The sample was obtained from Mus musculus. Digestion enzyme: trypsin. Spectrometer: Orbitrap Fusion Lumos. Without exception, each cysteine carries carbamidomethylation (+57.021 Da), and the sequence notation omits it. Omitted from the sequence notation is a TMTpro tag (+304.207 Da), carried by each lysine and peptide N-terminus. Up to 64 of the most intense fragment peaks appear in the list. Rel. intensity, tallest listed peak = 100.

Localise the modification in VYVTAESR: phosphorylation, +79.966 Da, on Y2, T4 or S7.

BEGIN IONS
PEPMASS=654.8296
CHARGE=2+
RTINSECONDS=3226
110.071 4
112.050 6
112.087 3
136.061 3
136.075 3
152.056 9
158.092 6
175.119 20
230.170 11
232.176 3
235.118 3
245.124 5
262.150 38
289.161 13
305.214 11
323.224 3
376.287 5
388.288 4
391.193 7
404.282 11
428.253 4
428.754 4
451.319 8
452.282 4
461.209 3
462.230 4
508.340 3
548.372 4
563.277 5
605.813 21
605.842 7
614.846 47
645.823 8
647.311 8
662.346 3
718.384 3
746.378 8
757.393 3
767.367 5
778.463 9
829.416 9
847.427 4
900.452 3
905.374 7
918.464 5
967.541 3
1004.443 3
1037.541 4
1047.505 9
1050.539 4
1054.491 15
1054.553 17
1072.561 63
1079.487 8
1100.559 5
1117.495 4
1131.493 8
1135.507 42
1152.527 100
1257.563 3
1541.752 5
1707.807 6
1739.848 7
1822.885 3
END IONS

Looking at y5 at 563.277, b2 at 647.311 and b3 at 746.378, the match is with Y2, not with T4. A modification at Y2 accounts for y2 at 262.150, b2 at 647.311 and b6 at 1047.505, whereas one at S7 does not. The modification sits at Y2, so the peptide is VY[Phospho]VTAESR.

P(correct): 99%
Labelled peaks: y1 at 175.119 | y2 at 262.150 | y3 at 391.193 | y4 at 462.230 | y5 at 563.277 | y6 at 662.346 | y7 at 905.374 | b1 at 404.282 | b2 at 647.311 | b3 at 746.378 | b4 at 847.427 | b5 at 918.464 | b6 at 1047.505 | y1-NH3 at 158.092 | y2-NH3 at 245.124 | b4-H2O at 829.416 | b5-H2O at 900.452 | a1 at 376.287 | a3 at 718.384 | precursor-H3PO4 2+ at 605.842 | precursor-H2O 2+ at 645.823 | immonium R-NH3 at 112.087 | immonium Y at 136.075 | cleaved tag at 305.214